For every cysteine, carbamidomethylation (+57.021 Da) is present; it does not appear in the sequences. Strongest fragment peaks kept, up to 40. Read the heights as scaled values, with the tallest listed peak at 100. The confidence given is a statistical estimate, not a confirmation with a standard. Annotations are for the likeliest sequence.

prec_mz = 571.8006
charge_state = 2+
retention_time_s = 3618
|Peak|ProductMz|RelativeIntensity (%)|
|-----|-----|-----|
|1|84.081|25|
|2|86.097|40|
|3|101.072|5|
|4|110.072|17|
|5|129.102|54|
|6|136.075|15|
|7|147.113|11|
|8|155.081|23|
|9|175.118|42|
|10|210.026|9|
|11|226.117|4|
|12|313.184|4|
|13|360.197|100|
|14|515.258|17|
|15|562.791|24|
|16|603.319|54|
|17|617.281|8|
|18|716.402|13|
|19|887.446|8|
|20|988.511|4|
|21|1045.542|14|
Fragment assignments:
175.118,y1 +R
603.319,y5
716.402,y6 +I
988.511,y9 +TGN
1045.542,y10 +G
155.081,b2 +PG
562.791,parent-H2O++
86.097,imm(L/I)
Top hit: PGTGNISINNR (0.99)
Molecular formula: C46H79N17O17
Precursor error: +2.3 ppm
Share of listed intensity explained: 43%
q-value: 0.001
Protein match: Small ribosomal subunit protein uS9 (rpsI, Q88N96)
Residues: 23-33
Organism: Pseudomonas putida
Precursor neutral mass: 1141.587 Da
Order not fixed by the main ion series: T3-N5, S7-N10

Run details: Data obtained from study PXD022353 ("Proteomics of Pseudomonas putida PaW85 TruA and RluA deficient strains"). Biological source: Pseudomonas putida KT2440. The sample: strain: PaW85 (KT2440 isogenic); material: whole cells; genotype: rluA deletion; medium: M9 glucose + casamino acids; time: mid-log phase. Proteolysis was carried out with trypsin. Instrument = LTQ Orbitrap XL.